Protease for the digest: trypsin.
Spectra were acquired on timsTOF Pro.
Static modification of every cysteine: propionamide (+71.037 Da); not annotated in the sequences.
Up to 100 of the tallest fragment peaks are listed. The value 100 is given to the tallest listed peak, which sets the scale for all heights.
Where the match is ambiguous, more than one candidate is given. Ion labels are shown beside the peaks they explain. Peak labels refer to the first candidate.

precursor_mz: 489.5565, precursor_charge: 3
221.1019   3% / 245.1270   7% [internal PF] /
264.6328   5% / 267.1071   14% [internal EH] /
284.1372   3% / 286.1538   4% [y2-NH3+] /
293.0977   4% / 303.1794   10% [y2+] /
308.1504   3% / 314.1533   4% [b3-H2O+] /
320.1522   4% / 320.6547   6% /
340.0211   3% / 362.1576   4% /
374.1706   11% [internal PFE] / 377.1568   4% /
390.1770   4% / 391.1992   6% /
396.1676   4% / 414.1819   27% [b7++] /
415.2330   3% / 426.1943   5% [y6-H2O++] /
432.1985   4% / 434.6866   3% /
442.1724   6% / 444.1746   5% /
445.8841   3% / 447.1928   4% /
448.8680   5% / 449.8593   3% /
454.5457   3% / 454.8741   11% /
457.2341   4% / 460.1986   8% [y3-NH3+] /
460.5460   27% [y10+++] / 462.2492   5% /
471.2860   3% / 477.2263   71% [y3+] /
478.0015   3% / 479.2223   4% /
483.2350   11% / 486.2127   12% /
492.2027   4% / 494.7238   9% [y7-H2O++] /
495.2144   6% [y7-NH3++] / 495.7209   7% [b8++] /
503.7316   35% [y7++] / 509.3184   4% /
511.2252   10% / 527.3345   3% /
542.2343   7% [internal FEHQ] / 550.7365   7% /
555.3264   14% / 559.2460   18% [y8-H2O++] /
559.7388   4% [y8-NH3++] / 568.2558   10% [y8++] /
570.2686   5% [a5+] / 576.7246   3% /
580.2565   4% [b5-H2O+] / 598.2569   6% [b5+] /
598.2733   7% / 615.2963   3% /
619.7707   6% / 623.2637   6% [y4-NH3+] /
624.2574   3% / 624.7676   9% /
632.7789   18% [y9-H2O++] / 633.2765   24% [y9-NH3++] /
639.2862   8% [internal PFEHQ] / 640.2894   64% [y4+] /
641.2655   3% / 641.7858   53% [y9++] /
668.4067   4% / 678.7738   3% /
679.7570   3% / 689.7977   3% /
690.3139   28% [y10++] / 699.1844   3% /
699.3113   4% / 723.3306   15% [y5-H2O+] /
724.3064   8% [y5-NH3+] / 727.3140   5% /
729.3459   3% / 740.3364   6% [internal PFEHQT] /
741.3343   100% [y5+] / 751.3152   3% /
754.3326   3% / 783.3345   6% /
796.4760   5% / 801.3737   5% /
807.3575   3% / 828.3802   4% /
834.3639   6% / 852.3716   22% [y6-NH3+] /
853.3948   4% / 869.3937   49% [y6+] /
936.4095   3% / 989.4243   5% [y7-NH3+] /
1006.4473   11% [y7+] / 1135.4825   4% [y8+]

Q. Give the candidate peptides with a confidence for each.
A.
* SPFEHQTYCQR [0.99]